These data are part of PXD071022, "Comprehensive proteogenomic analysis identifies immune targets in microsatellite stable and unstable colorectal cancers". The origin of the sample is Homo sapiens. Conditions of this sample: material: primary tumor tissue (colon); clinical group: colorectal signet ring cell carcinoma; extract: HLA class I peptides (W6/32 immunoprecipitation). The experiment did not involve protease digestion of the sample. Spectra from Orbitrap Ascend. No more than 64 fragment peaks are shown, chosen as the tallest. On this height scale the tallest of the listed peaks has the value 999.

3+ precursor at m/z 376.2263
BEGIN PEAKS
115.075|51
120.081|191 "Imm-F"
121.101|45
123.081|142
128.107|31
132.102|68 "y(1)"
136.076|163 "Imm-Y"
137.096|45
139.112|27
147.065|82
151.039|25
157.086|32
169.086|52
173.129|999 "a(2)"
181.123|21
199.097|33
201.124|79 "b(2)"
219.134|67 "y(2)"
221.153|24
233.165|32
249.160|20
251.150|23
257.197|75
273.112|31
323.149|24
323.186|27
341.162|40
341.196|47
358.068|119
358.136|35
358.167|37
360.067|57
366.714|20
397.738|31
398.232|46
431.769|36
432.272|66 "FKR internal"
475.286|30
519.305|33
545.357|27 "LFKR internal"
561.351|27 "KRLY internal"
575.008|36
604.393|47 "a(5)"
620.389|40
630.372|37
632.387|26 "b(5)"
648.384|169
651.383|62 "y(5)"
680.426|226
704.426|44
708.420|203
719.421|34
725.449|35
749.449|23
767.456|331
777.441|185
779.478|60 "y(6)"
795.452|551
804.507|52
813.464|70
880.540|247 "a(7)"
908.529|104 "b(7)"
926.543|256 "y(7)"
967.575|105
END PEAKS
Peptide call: SLFKRLYSL (confidence 0.98)
Chemical formula: C54H87N13O13
Backbone bonds with an ion: 6 of 8
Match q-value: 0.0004
Neutral mass: 1125.657 Da